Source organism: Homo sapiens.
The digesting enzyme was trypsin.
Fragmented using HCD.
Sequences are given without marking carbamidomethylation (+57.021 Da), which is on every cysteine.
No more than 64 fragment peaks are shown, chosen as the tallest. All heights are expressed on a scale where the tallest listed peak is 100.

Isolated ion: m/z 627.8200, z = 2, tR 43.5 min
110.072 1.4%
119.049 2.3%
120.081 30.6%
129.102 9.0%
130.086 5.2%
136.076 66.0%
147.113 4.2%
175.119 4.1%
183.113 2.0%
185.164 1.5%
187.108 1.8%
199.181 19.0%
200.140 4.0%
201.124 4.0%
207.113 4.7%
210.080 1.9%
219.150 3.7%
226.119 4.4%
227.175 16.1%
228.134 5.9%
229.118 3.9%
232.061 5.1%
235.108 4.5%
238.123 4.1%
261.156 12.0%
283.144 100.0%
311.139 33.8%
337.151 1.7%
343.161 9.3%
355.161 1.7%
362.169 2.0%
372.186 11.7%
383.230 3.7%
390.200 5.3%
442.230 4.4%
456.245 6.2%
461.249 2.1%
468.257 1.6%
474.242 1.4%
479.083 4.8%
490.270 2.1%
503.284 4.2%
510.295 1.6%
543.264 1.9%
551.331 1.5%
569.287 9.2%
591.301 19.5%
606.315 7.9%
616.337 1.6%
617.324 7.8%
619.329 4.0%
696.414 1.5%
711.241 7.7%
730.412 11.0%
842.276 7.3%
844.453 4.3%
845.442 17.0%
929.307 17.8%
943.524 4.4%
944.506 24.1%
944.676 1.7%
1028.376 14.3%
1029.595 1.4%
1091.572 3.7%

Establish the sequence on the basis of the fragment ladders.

The precursor sits at m/z 627.8200 with charge 2+, so the neutral mass is 1253.625 Da.

y ions: C-terminus first, starting mass water plus a proton (19.018):
y1 147.113: +128.095 = K
y2 261.156: +114.043 = N
y3 390.200: +129.044 = perhaps E
y4 503.284: +113.084 = L/I
y5 617.324: +114.040 = N
y6 730.412: +113.088 = L/I
y7 845.442: +115.030 = D
y8 944.506: +99.064 = V
y9 1091.572: +147.066 = F
From the final y ion to the whole peptide (MH+): 163.06 = Y

From these steps alone: YFVDLNL<gap 129.044>NK. L = Leu or Ile.

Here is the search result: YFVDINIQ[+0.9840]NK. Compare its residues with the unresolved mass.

Gap 129.044 -> Q[+0.9840] (129.043)
Peptide mass: 1253.629 Da (calculated).

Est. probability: 0.95
What each peak is: 147.11 y1, 261.16 y2, 390.20 y3, 503.28 y4, 617.32 y5, 730.41 y6, 845.44 y7, 944.51 y8, 1091.57 y9, 311.14 b2, 129.10 y1-H2O, 130.09 y1-NH3, 372.19 y3-H2O, 283.14 a2, 200.14 internal IN-CO, 201.12 internal DI-CO, 228.13 internal IN, 229.12 internal DI, 343.16 internal DIN, 362.17 internal FVD, 442.23 internal VDIN, 456.25 internal DINI, 120.08 Imm-F, 136.08 Imm-Y